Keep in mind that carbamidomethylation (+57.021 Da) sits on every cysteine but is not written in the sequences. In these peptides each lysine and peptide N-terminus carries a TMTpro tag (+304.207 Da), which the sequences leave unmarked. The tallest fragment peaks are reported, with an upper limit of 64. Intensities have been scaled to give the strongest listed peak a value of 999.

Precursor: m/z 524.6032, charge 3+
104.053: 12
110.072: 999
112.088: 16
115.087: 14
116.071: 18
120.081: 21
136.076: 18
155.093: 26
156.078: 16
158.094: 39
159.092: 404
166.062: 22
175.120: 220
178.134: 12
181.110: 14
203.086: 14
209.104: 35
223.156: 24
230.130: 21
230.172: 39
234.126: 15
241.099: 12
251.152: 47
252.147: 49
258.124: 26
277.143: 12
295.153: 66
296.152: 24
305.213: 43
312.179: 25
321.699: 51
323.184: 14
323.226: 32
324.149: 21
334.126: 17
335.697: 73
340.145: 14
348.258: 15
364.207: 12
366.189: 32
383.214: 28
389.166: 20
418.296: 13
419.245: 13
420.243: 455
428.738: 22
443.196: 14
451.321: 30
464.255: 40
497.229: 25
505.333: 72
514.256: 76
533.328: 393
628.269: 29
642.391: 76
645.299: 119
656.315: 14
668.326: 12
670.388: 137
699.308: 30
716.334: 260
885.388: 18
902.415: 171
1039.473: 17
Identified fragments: {"175.120": "y1 +R", "312.179": "y2 +H", "383.214": "y3 +A", "514.256": "y4 +M", "645.299": "y5 +M", "716.334": "y6 +A", "902.415": "y7 +W", "1039.473": "y8 +H", "420.243": "b1 +D", "533.328": "b2 +L", "670.388": "b3 +H", "335.697": "b3^2", "428.738": "b4^2 +W", "464.255": "b5^2 +A", "158.094": "y1-17", "295.153": "y2-17", "366.189": "y3-17", "497.229": "y4-17", "628.269": "y5-17", "699.308": "y6-17", "885.388": "y7-17", "443.196": "y7-17^2", "505.333": "a2", "642.391": "a3", "181.110": "int AH-28", "203.086": "int AM", "209.104": "int AH", "223.156": "int LH-28", "230.130": "int WA-28", "251.152": "int LH", "258.124": "int WA", "296.152": "int HW-28", "324.149": "int HW", "334.126": "int AMM", "340.145": "int MAH", "389.166": "int WAM", "104.053": "M immonium", "110.072": "H immonium", "112.088": "R-17 immonium", "159.092": "W immonium", "305.213": "whole tag"}
Rank 1: DLHWAMMAHR [high]
Formula: C63[13C]7H107N19[15N]2O16S2
Share of listed intensity explained: 90%
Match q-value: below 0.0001
From protein: Disco-interacting protein 2 homolog B (Dip2b, Q3UH60)
Neutral mass: 1570.788 Da
Order taken from the database: none

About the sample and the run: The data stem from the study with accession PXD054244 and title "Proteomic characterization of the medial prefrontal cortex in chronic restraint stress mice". Species sampled: Mus musculus. The sample: material: medial prefrontal cortex. Proteolysis: trypsin. The spectra were recorded on Orbitrap Fusion Lumos.